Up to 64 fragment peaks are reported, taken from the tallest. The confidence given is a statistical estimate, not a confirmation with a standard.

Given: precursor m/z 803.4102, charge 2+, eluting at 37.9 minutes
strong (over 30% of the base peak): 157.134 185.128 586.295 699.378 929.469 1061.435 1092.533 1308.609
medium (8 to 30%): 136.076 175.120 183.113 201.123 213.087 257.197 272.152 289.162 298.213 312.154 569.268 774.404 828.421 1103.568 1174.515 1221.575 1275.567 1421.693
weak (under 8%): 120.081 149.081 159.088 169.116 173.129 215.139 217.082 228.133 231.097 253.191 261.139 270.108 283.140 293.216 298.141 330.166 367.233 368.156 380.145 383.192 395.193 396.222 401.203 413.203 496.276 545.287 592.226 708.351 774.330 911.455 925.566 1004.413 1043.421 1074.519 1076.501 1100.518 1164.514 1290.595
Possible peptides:
#1 AILSEYTEIPAENR (prob. 0.99)
Modifications: none
Elemental formula: C70H112N18O25
Calculated monoisotopic mass: 1604.8046 Da
Precursor mass error: +0.8 ppm
Bond coverage: 10 of 13
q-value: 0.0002
Order taken from the database: A1-I2, P10-E12
Interpreted peaks:
136.08	immonium Y
157.13	a(2)
173.13	int(LS-CO)
175.12	y(1)
183.11	int(LS-H2O)
185.13	b(2)
201.12	int(LS)
213.09	int(TE-H2O)
217.08	int(SE)
231.10	int(TE)
289.16	y(2)
298.14	int(PAE)
298.21	b(3)
312.15	int(LSE-H2O)
330.17	int(LSE)
367.23	b(4)-H2O
380.15	int(SEY)
496.28	b(5)-H2O
569.27	y(5)-NH3
586.30	y(5)
699.38	y(6)
828.42	y(7)
911.46	y(8)-H2O
929.47	y(8)
1074.52	y(9)-H2O
1092.53	y(9)
1221.58	y(10)
1290.60	y(11)-H2O
1308.61	y(11)
1421.69	y(12)

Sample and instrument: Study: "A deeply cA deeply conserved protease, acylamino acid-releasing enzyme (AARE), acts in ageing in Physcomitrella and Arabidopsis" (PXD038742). Experimental condition: organism: Physcomitrella patens. Cleavage enzyme: trypsin. These spectra were measured on Q Exactive.